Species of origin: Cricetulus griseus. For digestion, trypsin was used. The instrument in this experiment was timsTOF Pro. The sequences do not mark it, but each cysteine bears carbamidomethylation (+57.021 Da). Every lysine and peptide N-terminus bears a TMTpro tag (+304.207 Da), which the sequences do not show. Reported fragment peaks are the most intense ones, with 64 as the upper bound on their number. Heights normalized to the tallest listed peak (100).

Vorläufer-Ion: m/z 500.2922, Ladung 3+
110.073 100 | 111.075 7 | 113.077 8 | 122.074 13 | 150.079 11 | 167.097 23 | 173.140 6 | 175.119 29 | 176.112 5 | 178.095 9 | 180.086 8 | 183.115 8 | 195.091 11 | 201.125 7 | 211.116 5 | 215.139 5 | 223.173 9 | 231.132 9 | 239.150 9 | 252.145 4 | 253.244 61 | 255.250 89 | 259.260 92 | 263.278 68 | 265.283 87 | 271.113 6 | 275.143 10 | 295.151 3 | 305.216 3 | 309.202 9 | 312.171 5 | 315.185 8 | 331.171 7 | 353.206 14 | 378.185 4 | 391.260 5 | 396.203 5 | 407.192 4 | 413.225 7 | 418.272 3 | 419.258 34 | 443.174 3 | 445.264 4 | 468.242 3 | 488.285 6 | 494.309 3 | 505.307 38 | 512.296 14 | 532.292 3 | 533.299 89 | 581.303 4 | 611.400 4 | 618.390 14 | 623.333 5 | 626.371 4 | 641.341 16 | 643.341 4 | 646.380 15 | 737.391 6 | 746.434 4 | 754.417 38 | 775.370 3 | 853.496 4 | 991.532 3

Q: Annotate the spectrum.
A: 175.12: y1, 413.23: y3, 512.30: y4, 641.34: y5, 754.42: y6, 853.50: y7, 419.26: b1, 533.30: b2, 646.38: b3, 295.15: y2-NH3, 396.20: y3-NH3, 623.33: y5-H2O, 312.17: y5-H2O++, 737.39: y6-NH3, 532.29: y9-NH3++, 391.26: a1, 505.31: a2, 618.39: a3, 110.07: imm. H, 305.22: whole tag, 111.08: imm. H M+1

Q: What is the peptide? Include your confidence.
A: NNLVLEVTHR (0.99)

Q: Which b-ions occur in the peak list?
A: b1, b2 and b3.

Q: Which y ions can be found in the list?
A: y1, y3, y4, y5, y6 and y7.

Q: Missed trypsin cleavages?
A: It has none.